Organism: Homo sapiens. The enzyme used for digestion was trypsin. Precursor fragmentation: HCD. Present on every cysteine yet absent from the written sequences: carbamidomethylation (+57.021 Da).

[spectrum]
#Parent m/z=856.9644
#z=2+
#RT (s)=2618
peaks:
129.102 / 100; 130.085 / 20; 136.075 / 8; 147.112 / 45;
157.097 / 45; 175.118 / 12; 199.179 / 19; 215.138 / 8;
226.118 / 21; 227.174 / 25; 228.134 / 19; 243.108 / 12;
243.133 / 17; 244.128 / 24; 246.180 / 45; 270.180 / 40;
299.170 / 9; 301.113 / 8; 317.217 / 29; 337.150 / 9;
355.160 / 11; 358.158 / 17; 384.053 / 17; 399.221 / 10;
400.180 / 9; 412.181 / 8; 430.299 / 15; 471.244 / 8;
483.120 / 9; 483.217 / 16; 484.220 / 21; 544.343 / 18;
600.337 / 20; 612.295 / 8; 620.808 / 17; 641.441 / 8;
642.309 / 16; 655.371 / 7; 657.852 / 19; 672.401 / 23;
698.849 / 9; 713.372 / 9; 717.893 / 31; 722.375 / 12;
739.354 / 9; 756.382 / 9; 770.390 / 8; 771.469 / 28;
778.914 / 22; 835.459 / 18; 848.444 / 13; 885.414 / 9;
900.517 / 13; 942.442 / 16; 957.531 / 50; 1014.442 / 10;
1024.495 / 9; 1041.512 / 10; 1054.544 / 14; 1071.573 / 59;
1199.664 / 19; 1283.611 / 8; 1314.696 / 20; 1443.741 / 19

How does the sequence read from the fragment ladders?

The precursor at m/z 856.9644, charge 2+, has a neutral mass of 1711.914 Da.

y ions in order from the C-terminus, measured from water plus a proton (19.018):
y1 147.112: +128.094 = K
y2 246.180: +99.068 = V
y3 317.217: +71.037 = A
y4 430.299: +113.082 = L/I
y5 544.343: +114.044 = N
y6 672.401: +128.058 = Q
y7 771.469: +99.068 = V
y8 900.517: +129.048 = E
y9 957.531: +57.014 = G
y10 1071.573: +114.042 = N
y11 1199.664: +128.091 = K
y12 1314.696: +115.032 = D
y13 1443.741: +129.045 = E
The gap from the last y ion to the whole peptide (MH+) is 269.18, which corresponds to perhaps L/I + R (order unknown)

b ions: N-terminus first, starting mass one proton (1.007):
b ion 157.097: +156.090 = perhaps R, or G + V (order unknown)
b ion 270.180: +113.083 = L/I
b ion 399.221: +129.041 = E
b ion 756.382: +357.161 = a stretch of undetermined residues
b ion 942.442: +186.060 = perhaps W, or A + D, or E + G (order unknown)
b ion 1041.512: +99.070 = V
b ion 1283.611: +242.099 = perhaps N + Q (order unknown)

Partial sequence: [gap 156.090]LEDKNGEVQNLAVK. Mass does not tell L from I, so L stands for either.

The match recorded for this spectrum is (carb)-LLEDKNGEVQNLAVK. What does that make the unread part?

(carb)-L weighs 156.090, for the gap of 156.090.
Calculated mass 1711.910 Da; observed 1711.914 Da.

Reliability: 0.99
Peak labels: 129.10 a1 | 130.09 y1-NH3 | 147.11 y1 | 157.10 b1 | 215.14 LE-CO internal | 228.13 VQ internal | 243.11 QN internal | 243.13 LE internal | 244.13 DK internal | 246.18 y2 | 270.18 b2 | 299.17 NLA internal | 301.11 NGE internal | 317.22 y3 | 358.16 LED internal | 399.22 b3 | 400.18 NGEV internal | 430.30 y4 | 544.34 y5 | 600.34 y11++ | 642.31 b11++ | 655.37 y6-NH3 | 657.85 y12++ | 672.40 y6 | 698.85 b12++ | 713.37 y13-H2O++ | 722.38 y13++ | 739.35 b6-NH3 | 756.38 b6 | 771.47 y7 | 778.91 y14++ | 848.44 precursor-NH3++ | 900.52 y8 | 942.44 b8 | 957.53 y9 | 1024.50 b9-NH3 | 1041.51 b9 | 1054.54 y10-NH3 | 1071.57 y10 | 1199.66 y11 | 1283.61 b11 | 1314.70 y12 | 1443.74 y13